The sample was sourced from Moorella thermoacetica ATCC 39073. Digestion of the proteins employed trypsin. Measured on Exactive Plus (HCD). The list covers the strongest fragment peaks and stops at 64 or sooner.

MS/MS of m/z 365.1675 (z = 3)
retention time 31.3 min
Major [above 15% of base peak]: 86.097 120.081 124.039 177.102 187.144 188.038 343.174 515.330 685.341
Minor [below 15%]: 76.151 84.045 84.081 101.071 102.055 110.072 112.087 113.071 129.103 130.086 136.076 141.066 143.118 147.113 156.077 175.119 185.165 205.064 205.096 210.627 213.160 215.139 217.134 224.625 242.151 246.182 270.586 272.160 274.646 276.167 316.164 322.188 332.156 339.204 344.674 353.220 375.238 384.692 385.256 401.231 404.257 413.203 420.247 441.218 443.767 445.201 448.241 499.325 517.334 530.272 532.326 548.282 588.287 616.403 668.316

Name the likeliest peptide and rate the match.
GFGM[Oxidation]PFREH
Conf.: 99%

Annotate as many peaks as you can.
y(1) (156.077), y(3) (441.218), y(4) (588.287), y(5) (685.341), y(5)++ (343.174), y(7)++ (445.201), b(2) (205.096), y(5)-NH3 (668.316), y(7)-CH4SO++ (413.203), a(2) (177.102), int(GM[Oxidation]) (205.064), int(PFR) (401.231), int(PFRE) (530.272), immonium E-H2O (84.045), immonium E (102.055), immonium H (110.072), immonium R-NH3 (112.087), immonium F (120.081)

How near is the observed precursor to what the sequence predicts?
From the calculated m/z, 365.1676, an error of -0.4 ppm follows.

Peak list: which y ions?
y1, y3, y4, y5 and y7.